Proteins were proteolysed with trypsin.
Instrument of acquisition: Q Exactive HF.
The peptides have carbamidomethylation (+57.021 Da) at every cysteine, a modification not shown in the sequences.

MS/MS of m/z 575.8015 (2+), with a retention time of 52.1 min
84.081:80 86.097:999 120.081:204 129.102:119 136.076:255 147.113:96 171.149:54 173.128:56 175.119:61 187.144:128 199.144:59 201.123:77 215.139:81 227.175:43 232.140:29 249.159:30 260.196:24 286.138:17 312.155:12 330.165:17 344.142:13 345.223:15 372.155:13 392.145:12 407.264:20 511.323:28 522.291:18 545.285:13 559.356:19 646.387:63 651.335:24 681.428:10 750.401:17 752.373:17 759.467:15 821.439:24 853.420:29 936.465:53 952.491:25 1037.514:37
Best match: ITDAVEDFLK (99%)
PTMs: none
Formula: C52H83N11O18
Error: -2.9 ppm
Intensity explained: 69%
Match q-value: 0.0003
Neutral mass: 1149.588 Da
Order not shown by the fragments: none
Fragment assignments:
84.081 80 imm K-NH3
86.097 999 imm L/I
120.081 204 imm F
129.102 119 y1-H2O+
136.076 255 unassigned
147.113 96 y1+
171.149 54 unassigned
173.128 56 unassigned
175.119 61 unassigned
187.144 128 a2+
199.144 59 unassigned
201.123 77 unassigned
215.139 81 b2+
227.175 43 unassigned
232.140 29 unassigned
249.159 30 unassigned
260.196 24 y2+
286.138 17 int. DAV
312.155 12 b3-H2O+
330.165 17 b3+
344.142 13 int. VED
345.223 15 unassigned
372.155 13 unassigned
392.145 12 int. EDF
407.264 20 y3+
511.323 28 unassigned
522.291 18 y4+
545.285 13 unassigned
559.356 19 unassigned
646.387 63 unassigned
651.335 24 y5+
681.428 10 unassigned
750.401 17 y6+
752.373 17 unassigned
759.467 15 unassigned
821.439 24 y7+
853.420 29 unassigned
936.465 53 y8+
952.491 25 unassigned
1037.514 37 y9+